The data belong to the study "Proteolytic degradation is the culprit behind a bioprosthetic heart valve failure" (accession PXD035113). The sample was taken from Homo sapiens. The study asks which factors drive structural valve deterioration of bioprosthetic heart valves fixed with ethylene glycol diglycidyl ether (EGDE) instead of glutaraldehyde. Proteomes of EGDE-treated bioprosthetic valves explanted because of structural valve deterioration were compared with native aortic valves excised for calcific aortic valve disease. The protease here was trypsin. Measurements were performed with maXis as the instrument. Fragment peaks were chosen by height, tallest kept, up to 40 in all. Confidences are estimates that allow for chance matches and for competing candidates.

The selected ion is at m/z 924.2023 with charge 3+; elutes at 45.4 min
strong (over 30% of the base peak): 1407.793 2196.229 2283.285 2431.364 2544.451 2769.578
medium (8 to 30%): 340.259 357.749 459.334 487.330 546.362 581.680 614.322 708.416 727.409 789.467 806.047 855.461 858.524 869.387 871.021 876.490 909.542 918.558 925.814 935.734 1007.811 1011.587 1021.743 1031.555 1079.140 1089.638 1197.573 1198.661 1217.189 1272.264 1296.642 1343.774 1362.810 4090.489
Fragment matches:
ion	m/z
b3	340.259
a4	459.334
b4	487.330
y5	614.322
y6	727.409
y7	855.461
b17-H2O++	871.021
y21-H2O++	1089.638
b13	1362.810
y13	1407.793
y21	2196.229
y22	2283.285
Hits: {"LLLFSPSVVHLGVPLSVGVQLQDVPR isolated at M+1": "moderate"}